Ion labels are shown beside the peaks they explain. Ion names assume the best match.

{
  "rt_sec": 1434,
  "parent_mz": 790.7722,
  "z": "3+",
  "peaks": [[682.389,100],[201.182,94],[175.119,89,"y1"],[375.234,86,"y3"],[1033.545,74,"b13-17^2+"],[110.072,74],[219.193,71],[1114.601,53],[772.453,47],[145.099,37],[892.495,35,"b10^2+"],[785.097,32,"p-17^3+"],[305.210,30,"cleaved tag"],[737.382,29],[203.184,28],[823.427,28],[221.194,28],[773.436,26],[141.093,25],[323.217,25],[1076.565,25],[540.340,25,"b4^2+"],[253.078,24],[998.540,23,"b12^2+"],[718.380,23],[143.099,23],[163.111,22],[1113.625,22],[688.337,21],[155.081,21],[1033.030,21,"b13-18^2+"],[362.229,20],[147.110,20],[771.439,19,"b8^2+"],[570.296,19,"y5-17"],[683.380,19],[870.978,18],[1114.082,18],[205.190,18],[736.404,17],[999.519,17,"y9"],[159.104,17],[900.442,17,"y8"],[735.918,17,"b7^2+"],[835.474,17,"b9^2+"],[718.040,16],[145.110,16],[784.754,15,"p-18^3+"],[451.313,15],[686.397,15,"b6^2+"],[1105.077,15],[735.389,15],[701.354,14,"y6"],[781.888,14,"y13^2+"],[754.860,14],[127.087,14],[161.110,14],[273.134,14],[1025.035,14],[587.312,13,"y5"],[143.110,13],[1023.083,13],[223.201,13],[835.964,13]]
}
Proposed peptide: (itraq8)-K(itraq8)ARDEYVAQNPDSIR
Match confidence: 99%
Also possible: n/a
Chemical formula: C88[13C]14H168N30[15N]2O32
Theoretical neutral mass: 2369.2913 Da
Precursor mass error: +1.5 ppm
Matched intensity: 33%
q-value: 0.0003
Protein: Lectin, mannose-binding, 1 (C7M84_019072, A0A423SFQ4)
Species: Penaeus vannamei
Precursor neutral mass: 2369.295 Da
Order taken from the database: K1-A2, R3-D4, E5-Y6, P11-D12, S13-I14

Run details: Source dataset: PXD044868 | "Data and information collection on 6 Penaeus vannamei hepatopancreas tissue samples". Source organism: Penaeus vannamei. Sample details: material: hepatopancreas; treatment: white spot syndrome virus infection; time: 12 h post infection. Digestion protease: trypsin. Source instrument: Q Exactive HF.